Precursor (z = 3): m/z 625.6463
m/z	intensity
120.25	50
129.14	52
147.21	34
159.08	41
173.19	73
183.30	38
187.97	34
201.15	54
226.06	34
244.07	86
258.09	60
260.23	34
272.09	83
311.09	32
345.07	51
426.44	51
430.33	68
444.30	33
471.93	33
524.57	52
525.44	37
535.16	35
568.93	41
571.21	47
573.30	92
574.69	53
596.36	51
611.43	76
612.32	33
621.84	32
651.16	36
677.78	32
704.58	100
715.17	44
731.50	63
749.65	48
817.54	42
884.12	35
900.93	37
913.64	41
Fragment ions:
147.21 → y1 +K
244.07 → y2 +P
345.07 → y3 +T
444.30 → y4 +V
573.30 → y5 +E
817.54 → y7 +LM
201.15 → b2 +SL
272.09 → b3 +A
571.21 → b5 +WI
173.19 → a2 or y3 2+
159.08 → Imm-W
Matches: {"SLAWIQDDELMEVTPK": 0.99}
Molecular formula: C83H131N19O28S | Precursor error: +2.1 ppm | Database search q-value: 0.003 | Protein: Large ribosomal subunit assembly factor BipA (typA, A0A1S1P7R4) | Residues: 567-582 | Residues the ladder does not order: S1-L2, W4-I5, Q6-E9, L10-M11

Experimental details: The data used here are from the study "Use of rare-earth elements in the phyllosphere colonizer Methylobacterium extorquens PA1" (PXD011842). Source species: Methylorubrum extorquens PA1. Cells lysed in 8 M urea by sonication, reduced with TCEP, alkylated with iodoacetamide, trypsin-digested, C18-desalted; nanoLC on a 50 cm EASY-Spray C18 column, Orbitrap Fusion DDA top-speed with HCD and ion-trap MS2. Recorded for this sample: strain: PA1; material: bacterial cells. Proteins were subjected to digestion with trypsin. Fragmentation: HCD; instrument: Orbitrap Fusion. Fragments were measured at unit resolution, so match them within 0.5 m/z.